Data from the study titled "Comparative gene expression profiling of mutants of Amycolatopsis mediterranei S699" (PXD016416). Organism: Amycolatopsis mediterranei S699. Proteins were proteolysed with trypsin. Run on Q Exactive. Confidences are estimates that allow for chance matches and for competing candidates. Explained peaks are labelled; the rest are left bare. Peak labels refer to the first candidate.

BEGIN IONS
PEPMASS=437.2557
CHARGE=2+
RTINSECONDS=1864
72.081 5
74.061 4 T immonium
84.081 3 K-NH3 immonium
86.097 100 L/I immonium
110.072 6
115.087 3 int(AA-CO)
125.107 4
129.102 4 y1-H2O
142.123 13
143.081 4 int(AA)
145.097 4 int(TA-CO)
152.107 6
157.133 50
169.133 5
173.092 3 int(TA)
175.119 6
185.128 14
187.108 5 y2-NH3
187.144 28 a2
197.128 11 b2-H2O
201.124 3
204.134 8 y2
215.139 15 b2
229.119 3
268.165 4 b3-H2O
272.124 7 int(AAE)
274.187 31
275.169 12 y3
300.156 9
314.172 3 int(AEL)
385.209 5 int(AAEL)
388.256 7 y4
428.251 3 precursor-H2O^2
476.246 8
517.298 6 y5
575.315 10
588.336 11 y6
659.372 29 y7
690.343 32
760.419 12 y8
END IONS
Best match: LTAAELAGK, probability 0.99
Modifications: none | Explained intensity: 59% | Backbone bonds with an ion: 7 of 8 | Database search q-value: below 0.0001 | Protein: Glutamyl-tRNA(Gln) amidotransferase subunit A (gatA, A0A9R0NT75) | Precursor neutral mass: 872.497 Da
Looks chimeric with: ALDVSDVR (2+, m/z 437.74): y1 175.119 | b2 185.128 | y2 274.187 | b3 300.156 | y4 476.246 | y5 575.315 | y6 690.343